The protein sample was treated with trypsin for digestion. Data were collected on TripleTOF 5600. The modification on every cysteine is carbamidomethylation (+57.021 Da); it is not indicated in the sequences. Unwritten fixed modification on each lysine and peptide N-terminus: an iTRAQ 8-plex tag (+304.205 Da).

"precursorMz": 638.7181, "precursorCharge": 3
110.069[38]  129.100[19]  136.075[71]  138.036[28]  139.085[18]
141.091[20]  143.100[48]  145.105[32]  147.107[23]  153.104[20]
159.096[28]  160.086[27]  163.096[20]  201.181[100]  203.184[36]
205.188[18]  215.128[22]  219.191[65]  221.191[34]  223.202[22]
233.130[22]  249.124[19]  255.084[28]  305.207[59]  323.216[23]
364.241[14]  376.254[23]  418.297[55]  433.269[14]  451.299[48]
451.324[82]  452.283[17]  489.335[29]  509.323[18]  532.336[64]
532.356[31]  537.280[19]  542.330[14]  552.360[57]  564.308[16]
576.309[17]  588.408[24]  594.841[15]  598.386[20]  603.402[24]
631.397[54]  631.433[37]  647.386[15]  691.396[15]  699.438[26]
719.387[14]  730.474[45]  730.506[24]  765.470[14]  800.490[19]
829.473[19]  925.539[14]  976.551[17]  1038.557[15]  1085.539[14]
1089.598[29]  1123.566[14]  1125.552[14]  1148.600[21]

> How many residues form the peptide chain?
12 residues.

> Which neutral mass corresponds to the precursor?
Using (m/z − 1.00728) × 3, the mass is 1913.132 Da.

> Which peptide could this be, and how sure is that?
INVVPSSLTFTK
Estimated probability: 99%

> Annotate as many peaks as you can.
418.297	b1
451.324	y1
532.336	b2
552.360	y2
603.402	a3
631.397	b3
699.438	y3
730.474	b4
800.490	y4

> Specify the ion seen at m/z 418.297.
Peak m/z 418.297 -> b1: the first residue (I), charge 1+.

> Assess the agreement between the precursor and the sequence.
From the calculated m/z, 638.7222, an error of -6.4 ppm follows.

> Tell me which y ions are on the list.
y1, y2, y3 and y4.

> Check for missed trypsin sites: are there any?
Count: 0.